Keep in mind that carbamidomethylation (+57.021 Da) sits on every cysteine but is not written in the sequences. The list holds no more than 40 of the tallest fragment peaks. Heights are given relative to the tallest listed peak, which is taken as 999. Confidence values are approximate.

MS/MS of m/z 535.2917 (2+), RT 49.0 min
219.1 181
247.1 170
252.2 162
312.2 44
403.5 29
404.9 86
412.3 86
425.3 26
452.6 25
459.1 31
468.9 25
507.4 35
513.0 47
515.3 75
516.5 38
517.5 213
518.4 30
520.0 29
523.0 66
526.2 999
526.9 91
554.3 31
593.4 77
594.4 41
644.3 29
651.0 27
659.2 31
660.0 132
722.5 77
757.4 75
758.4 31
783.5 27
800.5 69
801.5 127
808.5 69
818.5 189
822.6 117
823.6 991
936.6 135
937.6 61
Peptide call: FVTENNIPK[Label:13C(6)15N(2)]
Chance of being right: 0.98
Monoisotopic mass: 1068.5695 Da | Precursor error: -0.6 ppm | Explained intensity: 65% | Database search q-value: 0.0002 | Neutral mass: 1068.569 Da | Stretches of unproven order: F1-V2, N5-I7, P8-K9
Marked peaks:
a2: 219.1
b2: 247.1
y2: 252.2
y7^2: 412.3
prec-H2O^2: 526.2
y5: 593.4
y6: 722.5
b7-H2O: 800.5
b7-NH3: 801.5
b7: 818.5
y7: 823.6

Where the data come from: Source organism: Staphylococcus aureus subsp. aureus str. Newman. Enzyme: trypsin. These are CID spectra. Expect fragment mass errors of up to 0.5 m/z.